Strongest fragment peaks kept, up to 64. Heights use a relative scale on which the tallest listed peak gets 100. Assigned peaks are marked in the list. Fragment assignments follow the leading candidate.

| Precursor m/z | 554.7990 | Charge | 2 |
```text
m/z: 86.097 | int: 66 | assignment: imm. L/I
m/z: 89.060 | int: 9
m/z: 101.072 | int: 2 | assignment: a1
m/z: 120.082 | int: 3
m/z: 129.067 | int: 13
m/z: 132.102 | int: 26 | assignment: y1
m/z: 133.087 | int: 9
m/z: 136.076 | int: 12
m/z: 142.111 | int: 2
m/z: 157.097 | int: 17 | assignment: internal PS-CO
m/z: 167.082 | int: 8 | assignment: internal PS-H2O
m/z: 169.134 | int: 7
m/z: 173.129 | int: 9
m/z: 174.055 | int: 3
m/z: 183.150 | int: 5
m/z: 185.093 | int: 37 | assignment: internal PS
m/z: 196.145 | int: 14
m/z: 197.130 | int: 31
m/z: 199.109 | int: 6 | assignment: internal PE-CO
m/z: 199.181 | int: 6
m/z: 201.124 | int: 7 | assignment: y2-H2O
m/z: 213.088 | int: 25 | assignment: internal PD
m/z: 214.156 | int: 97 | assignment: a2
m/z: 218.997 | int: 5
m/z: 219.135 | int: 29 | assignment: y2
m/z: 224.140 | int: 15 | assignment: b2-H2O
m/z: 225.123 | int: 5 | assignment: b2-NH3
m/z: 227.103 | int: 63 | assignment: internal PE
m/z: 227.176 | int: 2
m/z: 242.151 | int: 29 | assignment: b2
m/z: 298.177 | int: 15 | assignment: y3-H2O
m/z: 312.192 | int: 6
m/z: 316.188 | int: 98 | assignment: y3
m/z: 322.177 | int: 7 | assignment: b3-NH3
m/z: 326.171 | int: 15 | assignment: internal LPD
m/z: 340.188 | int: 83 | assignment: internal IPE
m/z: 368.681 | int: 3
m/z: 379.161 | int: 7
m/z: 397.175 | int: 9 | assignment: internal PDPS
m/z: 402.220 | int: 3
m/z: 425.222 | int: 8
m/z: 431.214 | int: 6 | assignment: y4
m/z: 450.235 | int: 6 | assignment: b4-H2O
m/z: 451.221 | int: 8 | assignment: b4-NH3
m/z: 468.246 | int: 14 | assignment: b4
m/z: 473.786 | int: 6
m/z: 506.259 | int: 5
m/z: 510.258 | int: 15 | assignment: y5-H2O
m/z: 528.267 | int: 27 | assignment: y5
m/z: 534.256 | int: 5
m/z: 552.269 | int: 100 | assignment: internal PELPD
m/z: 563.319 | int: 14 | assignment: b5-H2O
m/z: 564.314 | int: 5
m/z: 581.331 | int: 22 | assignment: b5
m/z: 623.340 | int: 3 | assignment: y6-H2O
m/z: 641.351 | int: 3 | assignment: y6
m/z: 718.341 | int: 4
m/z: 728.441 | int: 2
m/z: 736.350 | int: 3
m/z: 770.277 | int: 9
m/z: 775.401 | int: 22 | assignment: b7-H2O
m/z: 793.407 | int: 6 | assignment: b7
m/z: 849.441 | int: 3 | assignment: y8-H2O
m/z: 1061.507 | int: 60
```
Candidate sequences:
#1 QIPELPDPSL: 99%
Modified residues: none | Formula: C50H81N11O17 | Theoretical neutral mass: 1107.5812 Da | Explained intensity: 78% | Backbone bonds with an ion: 7 of 9 | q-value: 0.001 | Protein: DNA polymerase alpha catalytic subunit (POLA1, P09884) | Species: Homo sapiens | Precursor neutral mass: 1107.583 Da | Residues whose order the peaks leave open: Q1-I2, P3-E4

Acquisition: The analysed material came from Homo sapiens. Experimental condition: extract: MHC class I immunoprecipitated peptides. These are peptides measured without any protease digest. Measured on orbitrap.